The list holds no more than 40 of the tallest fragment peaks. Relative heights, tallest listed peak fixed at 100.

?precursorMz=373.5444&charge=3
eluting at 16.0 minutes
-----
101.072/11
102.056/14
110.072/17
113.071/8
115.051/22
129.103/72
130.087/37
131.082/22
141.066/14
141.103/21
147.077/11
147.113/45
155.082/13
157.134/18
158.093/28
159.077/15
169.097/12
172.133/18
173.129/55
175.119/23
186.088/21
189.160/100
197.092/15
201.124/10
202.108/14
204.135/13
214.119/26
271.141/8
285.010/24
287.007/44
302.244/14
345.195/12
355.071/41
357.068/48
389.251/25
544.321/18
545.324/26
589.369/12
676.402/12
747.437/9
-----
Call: VNASASSLK[+114.0429]K
Conf.: 99%
Precursor error: +2.0 ppm; Share of listed intensity explained: 26%; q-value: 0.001; From protein: Fascin (FSCN1, Q16658); Location: 33-42; Organism: Homo sapiens; Precursor neutral mass: 1117.611 Da; Residues the ladder does not order: V1-N2, A3-S4, S7-L8
Labelled peaks: 129.103 y1-H2O, 130.087 y1-NH3, 147.113 y1, 197.092 b2-NH3, 214.119 b2, 389.251 y2, 589.369 y4, 676.402 y5, 747.437 y6

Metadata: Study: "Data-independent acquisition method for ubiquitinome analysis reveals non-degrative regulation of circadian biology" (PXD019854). This one is from Homo sapiens. Sample details: strain: U2OS; material: cells; treatment: MG132 (proteasome inhibitor); dose: 10 µM; time: 4 h; medium: DMEM with 10% fetal bovine serum; extract: diGly (K-ε-GG) antibody enrichment; fraction: pool P2. Digestion protease: trypsin. The measurements used Q Exactive as the mass spectrometer and HCD for fragmentation.